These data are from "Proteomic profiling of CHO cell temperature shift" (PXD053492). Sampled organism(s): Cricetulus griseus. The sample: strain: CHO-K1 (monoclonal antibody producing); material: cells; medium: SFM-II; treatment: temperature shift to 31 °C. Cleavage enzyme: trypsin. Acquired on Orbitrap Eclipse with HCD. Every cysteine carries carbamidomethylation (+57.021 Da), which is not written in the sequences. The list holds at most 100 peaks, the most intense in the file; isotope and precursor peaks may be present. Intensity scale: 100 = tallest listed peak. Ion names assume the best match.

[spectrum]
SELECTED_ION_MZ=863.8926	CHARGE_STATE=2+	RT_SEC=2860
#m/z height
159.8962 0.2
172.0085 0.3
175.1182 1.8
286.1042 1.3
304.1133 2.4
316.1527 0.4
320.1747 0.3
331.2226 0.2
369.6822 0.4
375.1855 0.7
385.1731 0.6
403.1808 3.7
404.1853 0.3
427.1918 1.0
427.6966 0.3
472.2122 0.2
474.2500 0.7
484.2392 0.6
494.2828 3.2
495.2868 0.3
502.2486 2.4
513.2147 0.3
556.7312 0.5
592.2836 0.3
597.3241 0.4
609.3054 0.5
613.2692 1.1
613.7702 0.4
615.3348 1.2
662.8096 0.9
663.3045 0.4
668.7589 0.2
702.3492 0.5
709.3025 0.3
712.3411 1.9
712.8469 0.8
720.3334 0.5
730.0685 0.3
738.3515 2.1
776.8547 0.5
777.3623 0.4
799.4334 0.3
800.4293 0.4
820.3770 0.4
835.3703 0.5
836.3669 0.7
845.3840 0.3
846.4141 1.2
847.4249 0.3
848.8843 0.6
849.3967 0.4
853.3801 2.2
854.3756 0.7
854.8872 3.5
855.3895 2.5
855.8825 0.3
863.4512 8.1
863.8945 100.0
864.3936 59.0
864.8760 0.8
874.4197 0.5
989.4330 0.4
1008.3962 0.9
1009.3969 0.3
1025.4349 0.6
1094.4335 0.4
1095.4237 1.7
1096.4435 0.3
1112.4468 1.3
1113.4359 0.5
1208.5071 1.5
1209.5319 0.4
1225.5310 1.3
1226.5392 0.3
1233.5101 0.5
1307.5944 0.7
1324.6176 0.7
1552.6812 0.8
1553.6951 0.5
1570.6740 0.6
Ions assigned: 175.12: y1 +R, 331.22: y2 +R, 494.28: y3 +Y, 609.31: y4 +D, 738.35: y5 +E, 853.38: y6 +D, 1025.43: y8 +GD, 513.21: y8(2+), 1112.45: y9 +S, 556.73: y9(2+), 1225.53: y10 +L, 613.27: y10(2+), 1324.62: y11 +V, 662.81: y11(2+), 712.34: y12(2+) +V, 820.38: y14(2+) +SE, 304.11: b3 +SSE, 403.18: b4 +V, 502.25: b5 +V, 615.33: b6 +L, 874.42: b9 +SGD, 989.43: b10 +D, 1233.51: b12 +ED, 1552.68: b14 +YR, 776.85: b14(2+), 592.28: y4-17, 720.33: y5-18, 835.37: y6-18, 836.37: y6-17, 1008.40: y8-17, 1094.43: y9-18, 1095.42: y9-17, 1208.51: y10-17, 1307.59: y11-17, 286.10: b3-18, 385.17: b4-18, 484.24: b5-18, 597.32: b6-18, 375.19: a4, 846.41: a9, 854.89: precursor-18(2+), 863.89: precursor(2+), 404.19: b4+i, 495.29: y3+i, 613.77: y10(2+)+i, 712.85: y12(2+)+i, 777.36: b14(2+)+i, 847.42: a9+i, 855.39: precursor-18(2+)+i, 864.39: precursor(2+)+i, 1009.40: y8-17+i, 1226.54: y10+i, 1553.70: b14+i
Peptide: SSEVVLSGDDEDYRR
Match confidence: 0.99
Mods: none
Share of listed intensity explained: 92%
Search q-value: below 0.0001
Residues whose order the peaks leave open: S2-E3, G8-D9